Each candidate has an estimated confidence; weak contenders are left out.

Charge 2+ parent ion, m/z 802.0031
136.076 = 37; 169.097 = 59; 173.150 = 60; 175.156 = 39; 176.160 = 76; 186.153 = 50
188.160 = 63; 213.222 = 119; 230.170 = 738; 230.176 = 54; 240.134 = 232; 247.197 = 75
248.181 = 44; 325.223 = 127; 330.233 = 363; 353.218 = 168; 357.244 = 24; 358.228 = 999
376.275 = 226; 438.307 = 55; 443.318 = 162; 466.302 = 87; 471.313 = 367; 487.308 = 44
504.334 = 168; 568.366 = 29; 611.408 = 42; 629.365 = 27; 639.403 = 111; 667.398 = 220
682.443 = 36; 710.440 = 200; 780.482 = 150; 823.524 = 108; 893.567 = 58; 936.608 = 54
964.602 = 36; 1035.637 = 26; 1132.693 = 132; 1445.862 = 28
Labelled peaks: 136.08: imm. Y | 169.10: internal PA | 230.17: tag ion | 240.13: internal PAA | 330.23: a1+ | 353.22: internal LPAA | 358.23: b1+ | 376.28: y1+ | 443.32: a2+ | 466.30: internal PAAIL | 471.31: b2+ | 487.31: y2-NH3+ | 504.33: y2+ | 568.37: b3+ | 611.41: a4+ | 629.37: internal PAAILY | 639.40: b4+ | 667.40: y3+ | 682.44: a5+ | 710.44: b5+ | 780.48: y4+ | 823.52: b6+ | 893.57: y5+ | 936.61: b7+ | 964.60: y6+ | 1035.64: y7+ | 1132.69: y8+
ID: (tmt)-QLPAAILYQK(tmt)
ID confidence: 99%
Alternatives: -
Modified residues: a TMT 6/10/11-plex tag on the N-terminus and a TMT 6/10/11-plex tag on K10 | Theoretical neutral mass: 1601.9911 Da | Explained intensity: 86% | Cleavages seen: 9 of 9 | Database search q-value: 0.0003 | Protein match: Protein piccolo (Pclo, Q9QYX7) | Measured neutral mass: 1601.992 Da | Stretches of unproven order: none

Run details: The sample comes from Mus musculus. Experimental condition: run type: fraction series; material: hippocampus; time: 12 months of age; extract: RIPA-insoluble fraction (8 M urea, 2% SDS); tmt mix: wild type and N40K transgenic; fraction: 32. Digestion protease: trypsin. The fragmentation method was HCD, and the measurements were made on Q Exactive HF.